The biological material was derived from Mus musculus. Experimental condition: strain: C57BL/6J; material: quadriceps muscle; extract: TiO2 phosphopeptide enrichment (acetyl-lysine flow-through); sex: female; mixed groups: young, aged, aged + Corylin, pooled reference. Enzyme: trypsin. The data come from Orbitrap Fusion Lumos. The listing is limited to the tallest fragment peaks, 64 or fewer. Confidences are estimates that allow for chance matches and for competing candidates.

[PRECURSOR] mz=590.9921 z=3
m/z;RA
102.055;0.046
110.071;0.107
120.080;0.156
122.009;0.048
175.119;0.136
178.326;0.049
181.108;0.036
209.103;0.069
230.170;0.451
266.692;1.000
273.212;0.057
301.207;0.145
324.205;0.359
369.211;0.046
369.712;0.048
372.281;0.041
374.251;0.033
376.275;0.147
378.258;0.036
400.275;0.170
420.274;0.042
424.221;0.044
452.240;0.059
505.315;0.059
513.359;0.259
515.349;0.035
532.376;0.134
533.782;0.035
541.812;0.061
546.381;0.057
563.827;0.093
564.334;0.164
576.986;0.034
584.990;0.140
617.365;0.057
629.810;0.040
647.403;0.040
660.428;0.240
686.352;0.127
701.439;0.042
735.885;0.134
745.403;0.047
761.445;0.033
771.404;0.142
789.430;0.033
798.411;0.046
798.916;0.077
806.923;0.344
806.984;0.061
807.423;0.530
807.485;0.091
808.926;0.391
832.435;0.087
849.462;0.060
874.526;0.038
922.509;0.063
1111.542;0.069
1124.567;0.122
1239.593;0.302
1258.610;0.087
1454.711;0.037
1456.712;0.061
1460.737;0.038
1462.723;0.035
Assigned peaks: 120.080 [F immonium] | 175.119 [y1] | 230.170 [cleaved tag] | 266.692 [y2++] | 273.212 [a1] | 301.207 [b1] | 324.205 [y3++] | 372.281 [a2] | 400.275 [b2] | 513.359 [b3] | 515.349 [y2-NH3] | 532.376 [y2] | 584.990 [p-H2O+++] | 629.810 [y8++] | 647.403 [y3] | 660.428 [b4] | 686.352 [y9++] | 735.885 [y10++] | 745.403 [y4-NH3] | 832.435 [y5-NH3] | 849.462 [y5] | 922.509 [b6] | 1111.542 [y7] | 1124.567 [b8] | 1239.593 [b9] | 1258.610 [y8]
Possible sequences: {"[TMT6plex]-AVLFC[Methylthio]LSDDK[TMT6plex]R": 0.99}
Modifications: a TMT 6/10/11-plex tag on the N-terminus, methylthio (MMTS) blocking on C5 and a TMT 6/10/11-plex tag on K10
Formula: C72[13C]8H133N17[15N]2O21S2
Monoisotopic mass: 1769.9574 Da
Precursor error: -1.6 ppm
Intensity explained: 57%
Cleavages seen: 8 of 10
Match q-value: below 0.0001
Source protein: Cofilin-2 (Cfl2, P45591)
Species: Mus musculus
Measured neutral mass: 1769.954 Da
Residues the ladder does not order: C5-L6, S7-D8